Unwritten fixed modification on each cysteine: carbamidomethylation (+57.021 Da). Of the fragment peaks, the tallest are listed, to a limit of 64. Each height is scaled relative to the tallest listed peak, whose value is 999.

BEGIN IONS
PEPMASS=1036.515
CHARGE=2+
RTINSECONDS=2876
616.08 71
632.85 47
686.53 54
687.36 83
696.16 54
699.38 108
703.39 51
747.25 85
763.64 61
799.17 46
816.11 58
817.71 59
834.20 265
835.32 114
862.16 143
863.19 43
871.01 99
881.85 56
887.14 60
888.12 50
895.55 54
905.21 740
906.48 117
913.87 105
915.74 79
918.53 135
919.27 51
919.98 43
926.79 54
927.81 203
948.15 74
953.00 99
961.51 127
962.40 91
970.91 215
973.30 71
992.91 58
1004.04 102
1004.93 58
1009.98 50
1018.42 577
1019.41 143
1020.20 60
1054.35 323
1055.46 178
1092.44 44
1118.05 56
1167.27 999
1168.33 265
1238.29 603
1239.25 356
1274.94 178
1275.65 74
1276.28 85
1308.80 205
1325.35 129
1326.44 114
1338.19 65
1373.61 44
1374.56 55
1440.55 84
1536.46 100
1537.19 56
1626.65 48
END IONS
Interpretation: SFDWYKQVIASNGEDLSI (0.99)
Formula: C94H138N22O31
Matched intensity: 62%
Protein match: 6-phospho-beta-glucosidase (C8U37_104112, A0A2T5INR2)
Position in protein: 459-476
Organism: Trichococcus patagoniensis
Precursor neutral mass: 2071.015 Da
Assigned peaks:
  687.36 y13 2+
  747.25 y7
  799.17 a6
  816.11 y8-H2O
  834.20 y8
  835.32 y8 13C
  887.14 y9-H2O
  905.21 y9
  919.27 y16 2+
  970.91 b17 2+
  992.91 y17 2+
  1018.42 y10
  1019.41 y10 13C
  1054.35 b8
  1055.46 b8 13C
  1167.27 b9
  1168.33 b9 13C
  1238.29 b10
  1239.25 b10 13C
  1325.35 b11
  1326.44 b11 13C
  1373.61 y13
  1536.46 y14

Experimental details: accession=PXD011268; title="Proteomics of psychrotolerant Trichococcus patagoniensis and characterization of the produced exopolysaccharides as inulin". The sample originates from Trichococcus patagoniensis. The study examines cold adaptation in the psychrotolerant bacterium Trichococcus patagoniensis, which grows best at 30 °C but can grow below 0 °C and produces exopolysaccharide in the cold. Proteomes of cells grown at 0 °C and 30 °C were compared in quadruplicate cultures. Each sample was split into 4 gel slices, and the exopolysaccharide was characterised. Proteins were proteolysed with trypsin. The spectra come from LTQ Orbitrap, and fragmentation was by CID. Fragment m/z values are accurate only to about 0.5.